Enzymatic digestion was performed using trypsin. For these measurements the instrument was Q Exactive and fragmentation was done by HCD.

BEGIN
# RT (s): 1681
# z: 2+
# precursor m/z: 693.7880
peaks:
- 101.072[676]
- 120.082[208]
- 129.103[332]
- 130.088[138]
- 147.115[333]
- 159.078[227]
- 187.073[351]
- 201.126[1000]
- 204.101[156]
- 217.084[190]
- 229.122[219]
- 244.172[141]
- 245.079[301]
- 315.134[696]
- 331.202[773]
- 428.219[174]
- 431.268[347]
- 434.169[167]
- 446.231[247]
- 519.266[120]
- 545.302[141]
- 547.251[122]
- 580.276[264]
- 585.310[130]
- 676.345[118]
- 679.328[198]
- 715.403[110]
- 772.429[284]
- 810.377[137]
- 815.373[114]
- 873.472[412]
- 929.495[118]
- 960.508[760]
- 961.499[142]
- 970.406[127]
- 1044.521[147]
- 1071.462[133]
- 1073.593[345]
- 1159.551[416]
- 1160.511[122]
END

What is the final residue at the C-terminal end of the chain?
K (lysine).

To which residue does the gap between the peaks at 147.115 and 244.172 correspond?
The step is 97.057; proline (P) has residue mass 97.053 and matches it.

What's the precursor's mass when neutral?
The calculation (m/z − 1.00728) × 2 returns 1385.561 Da.

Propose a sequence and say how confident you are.
DEATC[Carbamidomethyl]MGFC[Carbamidomethyl]APK (99%)

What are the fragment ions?
m/z 147.12: y1+
m/z 244.17: y2+
m/z 679.33: y6+
m/z 810.38: y7+
m/z 970.41: y8+
m/z 1071.46: y9+
m/z 245.08: b2+
m/z 129.10: y1-H2O+
m/z 130.09: y1-NH3+
m/z 217.08: a2+
m/z 120.08: imm. F

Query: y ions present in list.
y1, y2, y6, y7, y8 and y9.

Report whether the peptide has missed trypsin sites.
The peptide contains none.

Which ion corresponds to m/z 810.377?
The annotation at m/z 810.377 is y7+, which stands for the last 7 residues (MGFCAPK), charge 1+.